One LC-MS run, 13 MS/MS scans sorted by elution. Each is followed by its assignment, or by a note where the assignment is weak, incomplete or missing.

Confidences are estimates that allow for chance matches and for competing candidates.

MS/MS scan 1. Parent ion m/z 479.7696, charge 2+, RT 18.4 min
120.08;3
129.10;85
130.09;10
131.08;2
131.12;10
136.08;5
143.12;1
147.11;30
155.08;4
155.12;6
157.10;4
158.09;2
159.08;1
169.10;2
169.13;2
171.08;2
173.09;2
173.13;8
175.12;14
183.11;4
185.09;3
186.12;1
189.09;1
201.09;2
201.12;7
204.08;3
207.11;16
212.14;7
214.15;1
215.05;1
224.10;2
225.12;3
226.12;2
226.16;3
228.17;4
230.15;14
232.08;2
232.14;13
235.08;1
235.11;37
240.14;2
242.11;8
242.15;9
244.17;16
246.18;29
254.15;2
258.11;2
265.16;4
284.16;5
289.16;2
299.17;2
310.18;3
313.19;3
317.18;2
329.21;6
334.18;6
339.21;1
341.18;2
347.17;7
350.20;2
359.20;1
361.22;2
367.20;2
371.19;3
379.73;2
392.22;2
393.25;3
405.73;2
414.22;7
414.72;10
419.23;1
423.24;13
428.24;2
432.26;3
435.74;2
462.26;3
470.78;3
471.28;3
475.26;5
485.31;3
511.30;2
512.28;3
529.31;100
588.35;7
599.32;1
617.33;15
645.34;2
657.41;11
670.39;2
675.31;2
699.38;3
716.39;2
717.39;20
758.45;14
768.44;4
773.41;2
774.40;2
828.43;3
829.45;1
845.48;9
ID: no reliable match

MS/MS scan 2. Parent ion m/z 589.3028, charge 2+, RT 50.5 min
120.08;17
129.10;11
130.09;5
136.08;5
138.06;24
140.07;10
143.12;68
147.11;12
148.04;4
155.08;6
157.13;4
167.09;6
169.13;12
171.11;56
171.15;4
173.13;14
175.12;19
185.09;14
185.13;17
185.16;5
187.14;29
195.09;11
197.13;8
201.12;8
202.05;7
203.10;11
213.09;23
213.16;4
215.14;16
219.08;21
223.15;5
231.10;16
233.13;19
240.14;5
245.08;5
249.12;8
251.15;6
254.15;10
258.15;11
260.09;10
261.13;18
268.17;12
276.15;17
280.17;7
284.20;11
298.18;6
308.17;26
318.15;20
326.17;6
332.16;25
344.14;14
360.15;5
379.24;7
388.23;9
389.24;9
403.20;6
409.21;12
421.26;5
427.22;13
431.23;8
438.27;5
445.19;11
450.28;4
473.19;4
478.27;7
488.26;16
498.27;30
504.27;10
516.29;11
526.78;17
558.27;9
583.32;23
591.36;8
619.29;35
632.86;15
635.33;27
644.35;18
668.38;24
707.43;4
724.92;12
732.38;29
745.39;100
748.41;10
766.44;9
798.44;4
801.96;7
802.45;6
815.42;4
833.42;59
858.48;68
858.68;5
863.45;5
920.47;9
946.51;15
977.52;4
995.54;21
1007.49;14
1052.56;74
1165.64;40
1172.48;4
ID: ETITIDDIEK isolated at M+1
Confidence: 99%
Modified residues: none
Annotated peaks:
m/z 129.10: y1-H2O
m/z 130.09: y1-NH3
m/z 147.11: y1
m/z 203.10: a2
m/z 213.09: b2-H2O
m/z 231.10: b2
m/z 258.15: y2-H2O
m/z 276.15: y2
m/z 326.17: b3-H2O
m/z 389.24: y3
m/z 427.22: b4-H2O
m/z 504.27: y4
m/z 619.29: y5
m/z 732.38: y6
m/z 815.42: y7-H2O
m/z 833.42: y7
m/z 946.51: y8

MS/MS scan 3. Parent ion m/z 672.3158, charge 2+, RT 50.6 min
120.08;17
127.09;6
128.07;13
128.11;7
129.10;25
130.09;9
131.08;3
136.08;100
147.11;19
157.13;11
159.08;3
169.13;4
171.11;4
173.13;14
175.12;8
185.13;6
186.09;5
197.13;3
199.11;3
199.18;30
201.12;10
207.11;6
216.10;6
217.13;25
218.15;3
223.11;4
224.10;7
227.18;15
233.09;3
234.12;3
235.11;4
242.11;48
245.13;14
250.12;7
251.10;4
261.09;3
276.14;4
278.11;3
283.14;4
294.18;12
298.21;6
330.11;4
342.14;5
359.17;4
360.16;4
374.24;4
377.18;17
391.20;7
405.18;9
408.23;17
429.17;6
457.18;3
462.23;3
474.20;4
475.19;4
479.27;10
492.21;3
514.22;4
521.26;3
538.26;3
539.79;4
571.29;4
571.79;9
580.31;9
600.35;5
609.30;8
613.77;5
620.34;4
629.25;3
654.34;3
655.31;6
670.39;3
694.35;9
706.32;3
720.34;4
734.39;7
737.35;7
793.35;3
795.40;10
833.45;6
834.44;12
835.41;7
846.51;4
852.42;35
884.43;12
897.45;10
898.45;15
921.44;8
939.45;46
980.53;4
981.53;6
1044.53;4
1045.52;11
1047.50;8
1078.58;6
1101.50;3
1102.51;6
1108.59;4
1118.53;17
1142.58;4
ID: (fo)-VNYSGTNTANFK
Confidence: 85%
Modified residues: formylation on the N-terminus
Error: +1.3 ppm
Annotated peaks:
m/z 120.08: F immonium
m/z 128.07: b1
m/z 129.10: y1-H2O
m/z 130.09: y1-NH3
m/z 131.08: int GT-CO
m/z 136.08: Y immonium
m/z 147.11: y1
m/z 159.08: int GT
m/z 186.09: int AN
m/z 216.10: int TN
m/z 223.11: int YS-CO
m/z 224.10: b2-H2O
m/z 233.09: int YS-H2O
m/z 242.11: b2
m/z 250.12: int NY-CO
m/z 251.10: int YS
m/z 278.11: int NY
m/z 294.18: y2
m/z 377.18: a3
m/z 391.20: y3-NH3
m/z 405.18: b3
m/z 408.23: y3
m/z 462.23: y4-NH3
m/z 474.20: b4-H2O
m/z 475.19: b4-NH3
m/z 479.27: y4
m/z 492.21: b4
m/z 580.31: y5
m/z 694.35: y6
m/z 795.40: y7
m/z 852.42: y8
m/z 921.44: y9-H2O
m/z 939.45: y9
m/z 1102.51: y10

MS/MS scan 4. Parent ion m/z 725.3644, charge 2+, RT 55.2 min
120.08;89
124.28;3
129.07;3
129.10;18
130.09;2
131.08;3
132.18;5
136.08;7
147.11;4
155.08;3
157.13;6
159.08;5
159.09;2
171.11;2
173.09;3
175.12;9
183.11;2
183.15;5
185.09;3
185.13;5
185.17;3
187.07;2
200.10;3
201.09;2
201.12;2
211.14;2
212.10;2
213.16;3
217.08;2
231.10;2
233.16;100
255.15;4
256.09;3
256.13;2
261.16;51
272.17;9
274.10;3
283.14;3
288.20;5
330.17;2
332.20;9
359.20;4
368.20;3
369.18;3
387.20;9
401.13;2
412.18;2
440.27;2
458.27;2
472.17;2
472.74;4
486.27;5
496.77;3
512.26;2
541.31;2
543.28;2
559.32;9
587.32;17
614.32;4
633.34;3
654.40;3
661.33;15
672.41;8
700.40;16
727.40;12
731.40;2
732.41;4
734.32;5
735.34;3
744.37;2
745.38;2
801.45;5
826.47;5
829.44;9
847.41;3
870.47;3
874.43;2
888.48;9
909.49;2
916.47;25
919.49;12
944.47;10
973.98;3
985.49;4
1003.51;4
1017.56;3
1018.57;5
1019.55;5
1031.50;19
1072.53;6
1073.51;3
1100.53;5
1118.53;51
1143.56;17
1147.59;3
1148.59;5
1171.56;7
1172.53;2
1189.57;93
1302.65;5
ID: FLAS(fo)DSEITVSPR
Confidence: 35%
Alternatives: FLASDSEIT(fo)VSPR, 30%; FLASDS(fo)EITVSPR, 20%; FLASDSEITVS(fo)PR, 5%
Positional isomers that this scan does not fully resolve.
Annotated peaks (top candidate):
m/z 120.08: F immonium
m/z 157.13: int LA-CO
m/z 159.08: int AS(fo)-CO
m/z 175.12: y1
m/z 183.11: int TV-H2O
m/z 185.09: int SP
m/z 185.13: int LA
m/z 187.07: int AS(fo)
m/z 201.12: int TV
m/z 217.08: int SE
m/z 233.16: a2
m/z 255.15: y2-NH3
m/z 261.16: b2
m/z 272.17: y2
m/z 330.17: int SEI
m/z 332.20: b3
m/z 359.20: y3
m/z 440.27: y4-H2O
m/z 458.27: y4
m/z 541.31: y5-H2O
m/z 559.32: y5
m/z 654.40: y6-H2O
m/z 672.41: y6
m/z 801.45: y7
m/z 870.47: y8-H2O
m/z 888.48: y8
m/z 985.49: y9-H2O
m/z 1003.51: y9
m/z 1073.51: b10-H2O
m/z 1100.53: y10-H2O
m/z 1118.53: y10
m/z 1171.56: y11-H2O
m/z 1189.57: y11
m/z 1302.65: y12

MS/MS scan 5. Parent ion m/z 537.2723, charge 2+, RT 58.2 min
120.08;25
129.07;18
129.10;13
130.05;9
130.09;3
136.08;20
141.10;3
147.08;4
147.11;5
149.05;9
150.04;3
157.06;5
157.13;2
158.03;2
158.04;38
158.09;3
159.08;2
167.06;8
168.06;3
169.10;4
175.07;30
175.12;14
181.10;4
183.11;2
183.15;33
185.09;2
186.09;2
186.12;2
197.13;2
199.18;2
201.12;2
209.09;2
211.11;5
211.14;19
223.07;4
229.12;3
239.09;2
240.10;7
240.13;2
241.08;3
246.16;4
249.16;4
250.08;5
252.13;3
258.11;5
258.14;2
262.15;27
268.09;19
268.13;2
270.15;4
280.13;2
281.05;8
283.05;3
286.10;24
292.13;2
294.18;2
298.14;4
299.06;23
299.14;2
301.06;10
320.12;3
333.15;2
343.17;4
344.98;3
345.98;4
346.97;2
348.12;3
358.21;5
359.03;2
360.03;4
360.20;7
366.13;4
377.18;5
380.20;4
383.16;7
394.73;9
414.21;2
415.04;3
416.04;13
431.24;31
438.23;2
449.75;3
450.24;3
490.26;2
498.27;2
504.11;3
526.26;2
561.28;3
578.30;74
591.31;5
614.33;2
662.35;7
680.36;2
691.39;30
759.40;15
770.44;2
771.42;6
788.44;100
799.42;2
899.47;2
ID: (fo)-EQPLFANAR
Confidence: 90%
Modified residues: formylation on the N-terminus
Error: -0.1 ppm
Annotated peaks:
m/z 120.08: F immonium
m/z 130.05: a1
m/z 158.04: b1
m/z 158.09: y1-NH3
m/z 175.12: y1
m/z 183.15: int PL-CO
m/z 186.09: int AN
m/z 211.14: int PL
m/z 246.16: y2
m/z 258.11: a2
m/z 268.09: b2-H2O
m/z 286.10: b2
m/z 333.15: int FAN
m/z 343.17: y3-NH3
m/z 358.21: int PLF
m/z 360.20: y3
m/z 366.13: b3-NH3
m/z 383.16: b3
m/z 394.73: y7++
m/z 414.21: y4-NH3
m/z 431.24: y4
m/z 450.24: y8-NH3++
m/z 561.28: y5-NH3
m/z 578.30: y5
m/z 614.33: int PLFANA
m/z 691.39: y6
m/z 771.42: y7-NH3
m/z 788.44: y7
m/z 899.47: y8-NH3

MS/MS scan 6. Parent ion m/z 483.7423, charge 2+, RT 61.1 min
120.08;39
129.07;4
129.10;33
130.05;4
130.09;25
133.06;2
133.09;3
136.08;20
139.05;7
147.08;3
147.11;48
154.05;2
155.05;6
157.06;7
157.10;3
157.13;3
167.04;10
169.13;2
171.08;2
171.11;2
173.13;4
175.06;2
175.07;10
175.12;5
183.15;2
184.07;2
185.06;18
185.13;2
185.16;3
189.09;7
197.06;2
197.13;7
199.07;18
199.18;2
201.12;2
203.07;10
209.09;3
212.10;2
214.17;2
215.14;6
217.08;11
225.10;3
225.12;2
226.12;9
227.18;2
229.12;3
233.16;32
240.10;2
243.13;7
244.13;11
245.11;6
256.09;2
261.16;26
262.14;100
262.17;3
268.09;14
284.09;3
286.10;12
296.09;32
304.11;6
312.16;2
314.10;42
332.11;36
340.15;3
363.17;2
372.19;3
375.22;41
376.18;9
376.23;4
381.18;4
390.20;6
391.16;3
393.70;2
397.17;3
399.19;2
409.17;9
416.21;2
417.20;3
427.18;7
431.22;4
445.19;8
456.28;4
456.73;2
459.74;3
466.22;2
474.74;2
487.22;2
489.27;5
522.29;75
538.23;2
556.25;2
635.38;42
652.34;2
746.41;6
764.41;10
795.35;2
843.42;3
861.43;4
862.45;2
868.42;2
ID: (fo)-SSEIFIDK
Confidence: 80%
Alternatives: SS(fo)EIFIDK, 5%
Positional isomers that this scan does not fully resolve.
Annotated peaks (top candidate):
m/z 120.08: F immonium
m/z 129.10: y1-H2O
m/z 130.09: y1-NH3
m/z 147.11: y1
m/z 175.07: a2
m/z 185.06: b2-H2O
m/z 189.09: int SE-CO
m/z 199.07: int SE-H2O
m/z 201.12: int ID-CO
m/z 203.07: b2
m/z 215.14: int EI-CO
m/z 217.08: int SE
m/z 225.12: int EI-H2O
m/z 229.12: int ID
m/z 233.16: int IF-CO
m/z 243.13: int EI
m/z 244.13: y2-H2O
m/z 245.11: y2-NH3
m/z 261.16: int IF
m/z 262.14: y2
m/z 304.11: a3
m/z 314.10: b3-H2O
m/z 332.11: b3
m/z 372.19: int EIF-H2O
m/z 375.22: y3
m/z 390.20: int EIF
m/z 417.20: a4
m/z 427.18: b4-H2O
m/z 445.19: b4
m/z 474.74: precursor-H2O++
m/z 489.27: int IFID
m/z 522.29: y4
m/z 635.38: y5
m/z 746.41: y6-H2O
m/z 764.41: y6

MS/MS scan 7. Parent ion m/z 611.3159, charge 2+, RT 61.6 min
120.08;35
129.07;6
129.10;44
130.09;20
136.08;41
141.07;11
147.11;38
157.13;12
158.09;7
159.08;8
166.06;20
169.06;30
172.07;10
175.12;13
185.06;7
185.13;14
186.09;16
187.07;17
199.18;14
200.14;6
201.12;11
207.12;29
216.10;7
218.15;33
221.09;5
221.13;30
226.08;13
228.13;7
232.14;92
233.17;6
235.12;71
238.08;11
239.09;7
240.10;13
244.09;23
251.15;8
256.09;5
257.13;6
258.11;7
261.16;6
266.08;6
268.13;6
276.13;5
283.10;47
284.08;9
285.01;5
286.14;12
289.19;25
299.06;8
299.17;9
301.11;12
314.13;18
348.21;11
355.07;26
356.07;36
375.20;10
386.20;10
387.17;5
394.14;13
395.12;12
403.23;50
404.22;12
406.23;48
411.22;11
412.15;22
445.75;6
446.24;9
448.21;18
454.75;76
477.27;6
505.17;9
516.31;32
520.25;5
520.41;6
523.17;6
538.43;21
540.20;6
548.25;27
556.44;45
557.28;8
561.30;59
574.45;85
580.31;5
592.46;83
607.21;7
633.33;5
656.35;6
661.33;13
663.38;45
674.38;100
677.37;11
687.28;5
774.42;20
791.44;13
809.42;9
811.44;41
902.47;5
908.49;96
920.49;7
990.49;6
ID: (fo)-DGLPHLITDGR
Confidence: 80%
Annotated peaks:
m/z 158.09: y1-NH3
m/z 175.12: y1
m/z 232.14: y2
m/z 286.14: a3
m/z 314.13: b3
m/z 348.21: int LPH
m/z 406.23: y7++
m/z 445.75: y8-H2O++
m/z 448.21: y4
m/z 454.75: y8++
m/z 520.25: a5
m/z 548.25: b5
m/z 561.30: y5
m/z 633.33: a6
m/z 661.33: b6
m/z 674.38: y6
m/z 677.37: int PHLITD
m/z 774.42: b7
m/z 811.44: y7
m/z 908.49: y8
m/z 990.49: b9

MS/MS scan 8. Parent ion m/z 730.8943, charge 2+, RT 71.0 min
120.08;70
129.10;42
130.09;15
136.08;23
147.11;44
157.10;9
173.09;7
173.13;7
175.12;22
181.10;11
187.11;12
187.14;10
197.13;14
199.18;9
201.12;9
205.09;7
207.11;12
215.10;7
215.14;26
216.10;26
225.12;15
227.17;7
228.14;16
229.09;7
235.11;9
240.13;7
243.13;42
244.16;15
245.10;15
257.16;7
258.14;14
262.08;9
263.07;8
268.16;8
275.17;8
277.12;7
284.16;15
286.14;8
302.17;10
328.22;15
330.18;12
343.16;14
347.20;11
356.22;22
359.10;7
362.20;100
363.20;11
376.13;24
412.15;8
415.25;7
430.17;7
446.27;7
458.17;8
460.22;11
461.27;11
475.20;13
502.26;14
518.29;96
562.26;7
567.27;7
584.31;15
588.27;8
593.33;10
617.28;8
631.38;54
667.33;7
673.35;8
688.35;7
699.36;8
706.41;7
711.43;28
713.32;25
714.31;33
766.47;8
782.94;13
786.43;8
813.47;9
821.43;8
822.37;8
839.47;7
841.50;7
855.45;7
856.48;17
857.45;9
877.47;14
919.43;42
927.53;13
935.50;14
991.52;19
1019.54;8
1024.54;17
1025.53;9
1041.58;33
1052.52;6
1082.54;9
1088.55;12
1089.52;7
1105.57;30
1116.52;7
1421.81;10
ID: (fo)-TLINNM(ox)VIGVSQK
Confidence: 80%
Alternatives: T(fo)LINNM(ox)VIGVSQK, 5%
Positional isomers that this scan does not fully resolve.
Annotated peaks (top candidate):
m/z 129.10: y1-H2O
m/z 130.09: y1-NH3
m/z 147.11: y1
m/z 215.14: a2
m/z 225.12: b2-H2O
m/z 243.13: b2
m/z 257.16: y2-H2O
m/z 258.14: y2-NH3
m/z 275.17: y2
m/z 328.22: a3
m/z 356.22: b3
m/z 362.20: y3
m/z 376.13: int NNM(ox)
m/z 461.27: y4
m/z 475.20: int NNM(ox)V
m/z 518.29: y5
m/z 567.27: b5-NH3
m/z 584.31: b5
m/z 631.38: y6
m/z 713.32: b6-H2O
m/z 714.31: b6-NH3
m/z 877.47: y8
m/z 927.53: y9-CH4SO
m/z 991.52: y9
m/z 1082.54: b10-NH3
m/z 1088.55: y10-NH3
m/z 1105.57: y10

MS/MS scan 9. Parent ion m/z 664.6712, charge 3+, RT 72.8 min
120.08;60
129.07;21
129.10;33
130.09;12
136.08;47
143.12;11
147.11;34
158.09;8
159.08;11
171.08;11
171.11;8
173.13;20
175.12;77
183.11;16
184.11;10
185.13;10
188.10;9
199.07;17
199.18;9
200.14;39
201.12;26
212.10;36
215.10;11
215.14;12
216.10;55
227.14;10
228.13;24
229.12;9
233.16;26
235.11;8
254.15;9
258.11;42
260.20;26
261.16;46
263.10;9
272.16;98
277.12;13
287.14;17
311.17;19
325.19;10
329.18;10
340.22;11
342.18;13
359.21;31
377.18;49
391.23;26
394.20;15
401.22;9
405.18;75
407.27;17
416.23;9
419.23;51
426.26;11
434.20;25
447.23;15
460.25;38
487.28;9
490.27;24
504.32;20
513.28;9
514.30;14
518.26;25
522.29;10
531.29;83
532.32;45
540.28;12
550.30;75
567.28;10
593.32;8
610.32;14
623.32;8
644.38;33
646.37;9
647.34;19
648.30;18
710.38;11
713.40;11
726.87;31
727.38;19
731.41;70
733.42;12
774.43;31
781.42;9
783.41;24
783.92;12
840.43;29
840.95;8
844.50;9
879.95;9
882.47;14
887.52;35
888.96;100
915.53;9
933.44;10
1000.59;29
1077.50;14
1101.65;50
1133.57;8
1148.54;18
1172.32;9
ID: TNPNLGLDTEALSLATPSR with a sodium ion in place of a proton (+21.982 Da); the site is not settled
Confidence: 90%
Annotated peaks:
m/z 158.09: y1-NH3
m/z 175.12: y1
m/z 188.10: a2
m/z 199.07: b2-NH3
m/z 216.10: b2
m/z 254.15: int ALS-H2O
m/z 272.16: int ALS
m/z 325.19: int PNL
m/z 342.18: y3-NH3
m/z 359.21: y3
m/z 460.25: y4
m/z 513.28: y5-H2O
m/z 531.29: y5
m/z 540.28: b5
m/z 610.32: int PNLGLD
m/z 644.38: y6
m/z 710.38: b7
m/z 713.40: y7-H2O
m/z 726.87: y14++
m/z 731.41: y7
m/z 783.41: y15++
m/z 840.43: y16++
m/z 844.50: y8
m/z 879.95: y17-H2O++
m/z 888.96: y17++
m/z 915.53: y9
m/z 1077.50: b10

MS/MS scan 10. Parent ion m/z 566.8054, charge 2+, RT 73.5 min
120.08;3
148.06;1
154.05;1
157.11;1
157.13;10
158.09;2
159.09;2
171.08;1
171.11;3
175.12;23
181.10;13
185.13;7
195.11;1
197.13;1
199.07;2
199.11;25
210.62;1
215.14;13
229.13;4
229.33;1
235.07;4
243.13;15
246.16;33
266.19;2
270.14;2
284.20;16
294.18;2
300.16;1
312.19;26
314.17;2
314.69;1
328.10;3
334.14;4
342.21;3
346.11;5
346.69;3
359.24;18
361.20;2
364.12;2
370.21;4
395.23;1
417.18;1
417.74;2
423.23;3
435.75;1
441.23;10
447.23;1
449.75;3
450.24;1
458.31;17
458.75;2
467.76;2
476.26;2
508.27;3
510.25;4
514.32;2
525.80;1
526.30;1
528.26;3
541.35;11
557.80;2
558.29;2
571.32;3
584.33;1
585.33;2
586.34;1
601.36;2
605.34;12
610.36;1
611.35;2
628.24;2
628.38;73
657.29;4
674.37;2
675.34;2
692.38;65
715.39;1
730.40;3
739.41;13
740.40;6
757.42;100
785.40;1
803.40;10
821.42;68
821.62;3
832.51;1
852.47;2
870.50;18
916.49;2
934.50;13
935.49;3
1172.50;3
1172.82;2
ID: (fo)-VALESM(ox)VLAR
Confidence: 85%
Modified residues: formylation on the N-terminus and oxidation on M6
Error: +0.4 ppm
Annotated peaks:
m/z 157.11: y1-H2O
m/z 157.13: int AL-CO
m/z 158.09: y1-NH3
m/z 171.11: a2
m/z 175.12: y1
m/z 181.10: b2-H2O
m/z 185.13: int AL
m/z 199.11: b2
m/z 215.14: int LE-CO
m/z 229.13: y2-NH3
m/z 235.07: int SM(ox)
m/z 243.13: int LE
m/z 246.16: y2
m/z 284.20: a3
m/z 294.18: b3-H2O
m/z 312.19: b3
m/z 314.17: int ALE
m/z 314.69: y6-CH4SO++
m/z 334.14: int SM(ox)V
m/z 342.21: y3-NH3
m/z 346.11: int ESM(ox)-H2O
m/z 346.69: y6++
m/z 359.24: y3
m/z 364.12: int ESM(ox)
m/z 423.23: b4-H2O
m/z 441.23: b4
m/z 447.23: int SM(ox)VL
m/z 458.31: y4
m/z 458.75: y8-H2O++
m/z 467.76: y8++
m/z 510.25: b5-H2O
m/z 528.26: b5
m/z 541.35: y5-CH4SO
m/z 557.80: precursor-H2O++
m/z 558.29: precursor-NH3++
m/z 605.34: y5
m/z 628.38: y6-CH4SO
m/z 657.29: b6-H2O
m/z 674.37: y6-H2O
m/z 692.38: y6
m/z 757.42: y7-CH4SO
m/z 803.40: y7-H2O
m/z 821.42: y7
m/z 870.50: y8-CH4SO
m/z 916.49: y8-H2O
m/z 934.50: y8

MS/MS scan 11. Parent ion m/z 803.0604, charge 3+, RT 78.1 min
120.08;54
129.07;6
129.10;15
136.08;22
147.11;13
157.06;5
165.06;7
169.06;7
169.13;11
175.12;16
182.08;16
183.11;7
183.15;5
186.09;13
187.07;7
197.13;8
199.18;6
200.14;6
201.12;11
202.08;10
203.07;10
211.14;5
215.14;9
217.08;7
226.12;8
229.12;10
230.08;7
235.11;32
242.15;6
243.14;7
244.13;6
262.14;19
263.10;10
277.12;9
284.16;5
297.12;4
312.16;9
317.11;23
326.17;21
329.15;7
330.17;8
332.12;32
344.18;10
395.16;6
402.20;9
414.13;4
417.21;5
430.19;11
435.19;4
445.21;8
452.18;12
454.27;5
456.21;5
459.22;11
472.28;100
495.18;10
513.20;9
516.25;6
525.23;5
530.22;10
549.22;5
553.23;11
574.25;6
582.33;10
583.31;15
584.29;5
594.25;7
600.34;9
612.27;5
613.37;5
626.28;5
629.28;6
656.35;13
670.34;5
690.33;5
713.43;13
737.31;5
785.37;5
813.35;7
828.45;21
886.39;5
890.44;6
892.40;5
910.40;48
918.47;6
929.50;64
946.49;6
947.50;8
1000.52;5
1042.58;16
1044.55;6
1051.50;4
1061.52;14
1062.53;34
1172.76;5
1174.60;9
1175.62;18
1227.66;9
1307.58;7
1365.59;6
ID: SN(deam)NNVVTSSFEGQITDIQPLDK
Confidence: 60%
Alternatives: SNN(deam)NVVTSSFEGQITDIQPLDK, 40%
Positional isomers that this scan does not fully resolve.
Annotated peaks (top candidate):
m/z 120.08: F immonium
m/z 129.10: y1-H2O
m/z 147.11: y1
m/z 203.07: b2
m/z 244.13: y2-H2O
m/z 262.14: y2
m/z 312.16: int ITD-H2O
m/z 317.11: b3
m/z 326.17: int PLD
m/z 330.17: int ITD
m/z 414.13: b4-NH3
m/z 454.27: y4-H2O
m/z 472.28: y4
m/z 513.20: b5-NH3
m/z 530.22: b5
m/z 582.33: y5-H2O
m/z 583.31: y5-NH3
m/z 600.34: y5
m/z 612.27: b6-NH3
m/z 629.28: b6
m/z 670.34: y12-NH3++
m/z 828.45: y7
m/z 886.39: b9-H2O
m/z 929.50: y8
m/z 1042.58: y9
m/z 1227.66: y11
m/z 1365.59: b13

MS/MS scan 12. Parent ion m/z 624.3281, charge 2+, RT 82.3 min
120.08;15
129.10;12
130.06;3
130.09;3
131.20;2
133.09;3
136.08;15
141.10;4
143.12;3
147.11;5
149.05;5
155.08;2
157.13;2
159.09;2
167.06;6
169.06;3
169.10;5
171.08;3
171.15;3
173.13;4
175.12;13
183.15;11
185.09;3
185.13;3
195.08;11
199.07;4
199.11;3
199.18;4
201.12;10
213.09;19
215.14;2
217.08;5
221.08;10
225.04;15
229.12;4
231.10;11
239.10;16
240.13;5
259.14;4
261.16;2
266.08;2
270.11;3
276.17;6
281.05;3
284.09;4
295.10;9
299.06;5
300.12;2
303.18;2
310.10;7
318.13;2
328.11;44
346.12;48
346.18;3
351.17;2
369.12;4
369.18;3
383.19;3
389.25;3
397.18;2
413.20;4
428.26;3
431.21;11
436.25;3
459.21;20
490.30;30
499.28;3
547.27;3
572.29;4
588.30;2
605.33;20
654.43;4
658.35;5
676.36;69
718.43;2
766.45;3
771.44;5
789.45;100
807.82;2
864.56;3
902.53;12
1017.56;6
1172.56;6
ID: (fo)-TTDIIADTLTR
Confidence: 90%
Modified residues: formylation on the N-terminus
Error: +0.9 ppm
Annotated peaks:
m/z 157.13: int IA-CO
m/z 175.12: y1
m/z 185.13: int IA
m/z 199.07: int TD-H2O
m/z 201.12: int DI-CO
m/z 213.09: b2-H2O
m/z 215.14: int TL
m/z 217.08: int TD
m/z 229.12: int DI
m/z 231.10: b2
m/z 259.14: y2-NH3
m/z 276.17: y2
m/z 318.13: a3
m/z 328.11: b3-H2O
m/z 346.12: b3
m/z 389.25: y3
m/z 431.21: a4
m/z 459.21: b4
m/z 490.30: y4
m/z 572.29: b5
m/z 588.30: y5-NH3
m/z 605.33: y5
m/z 658.35: y6-H2O
m/z 676.36: y6
m/z 771.44: y7-H2O
m/z 789.45: y7
m/z 902.53: y8
m/z 1017.56: y9

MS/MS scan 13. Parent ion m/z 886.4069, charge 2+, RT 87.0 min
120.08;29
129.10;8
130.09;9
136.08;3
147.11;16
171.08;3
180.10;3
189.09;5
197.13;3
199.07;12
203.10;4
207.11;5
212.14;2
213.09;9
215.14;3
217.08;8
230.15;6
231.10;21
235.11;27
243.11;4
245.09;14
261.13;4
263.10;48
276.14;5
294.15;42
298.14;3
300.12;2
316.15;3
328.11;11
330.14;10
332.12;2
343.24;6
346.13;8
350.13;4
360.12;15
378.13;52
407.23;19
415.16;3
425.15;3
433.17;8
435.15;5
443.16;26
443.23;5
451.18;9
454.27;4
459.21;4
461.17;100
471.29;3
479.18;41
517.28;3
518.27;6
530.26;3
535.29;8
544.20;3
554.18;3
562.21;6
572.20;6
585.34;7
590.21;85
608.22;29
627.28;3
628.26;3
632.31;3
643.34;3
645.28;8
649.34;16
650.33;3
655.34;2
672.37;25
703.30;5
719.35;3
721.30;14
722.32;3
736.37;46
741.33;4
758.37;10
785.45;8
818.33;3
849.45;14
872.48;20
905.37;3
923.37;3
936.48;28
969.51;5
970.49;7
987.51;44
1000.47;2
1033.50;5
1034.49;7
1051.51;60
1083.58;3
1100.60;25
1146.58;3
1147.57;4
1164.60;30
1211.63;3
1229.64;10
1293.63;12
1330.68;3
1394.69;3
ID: (fo)-SFDTEIDSLSNQIM(ox)K
Confidence: 90%
Modified residues: formylation on the N-terminus and oxidation on M14
Error: +0.6 ppm
Annotated peaks:
m/z 120.08: F immonium
m/z 129.10: y1-H2O
m/z 130.09: y1-NH3
m/z 147.11: y1
m/z 203.10: int TE-CO
m/z 213.09: int TE-H2O
m/z 230.15: y2-CH4SO
m/z 231.10: int TE
m/z 235.11: a2
m/z 243.11: int NQ
m/z 245.09: b2-H2O
m/z 261.13: int IM(ox)
m/z 263.10: b2
m/z 276.14: y2-H2O
m/z 294.15: y2
m/z 298.14: int IDS-H2O
m/z 316.15: int IDS
m/z 330.14: int SNQ
m/z 343.24: y3-CH4SO
m/z 350.13: a3
m/z 360.12: b3-H2O
m/z 378.13: b3
m/z 407.23: y3
m/z 443.23: int LSNQ
m/z 451.18: a4
m/z 459.21: int DTEI
m/z 461.17: b4-H2O
m/z 471.29: y4-CH4SO
m/z 479.18: b4
m/z 517.28: y4-H2O
m/z 518.27: y4-NH3
m/z 535.29: y4
m/z 585.34: y5-CH4SO
m/z 590.21: b5-H2O
m/z 608.22: b5
m/z 632.31: y5-NH3
m/z 649.34: y5
m/z 672.37: y6-CH4SO
m/z 703.30: b6-H2O
m/z 721.30: b6
m/z 736.37: y6
m/z 785.45: y7-CH4SO
m/z 849.45: y7
m/z 872.48: y8-CH4SO
m/z 923.37: b8
m/z 936.48: y8
m/z 987.51: y9-CH4SO
m/z 1033.50: y9-H2O
m/z 1034.49: y9-NH3
m/z 1051.51: y9
m/z 1100.60: y10-CH4SO
m/z 1146.58: y10-H2O
m/z 1147.57: y10-NH3
m/z 1164.60: y10
m/z 1229.64: y11-CH4SO
m/z 1293.63: y11
m/z 1330.68: y12-CH4SO
m/z 1394.69: y12

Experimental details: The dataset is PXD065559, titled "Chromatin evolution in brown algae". The study surveys histone post-translational modifications across brown algae and an outgroup to trace chromatin evolution. Histones from fertile gametophytes of several species were profiled by mass spectrometry to identify modifications, alongside ChIP-seq and RNA-seq. Experimental condition: organism: Undaria pinnatifida; medium: Provasoli enriched seawater; extract: acid-extracted histones, in-gel trypsin digest; method: Orbitrap Astral, data-dependent acquisition. Cleaved with trypsin. Note that fragmentation was by HCD.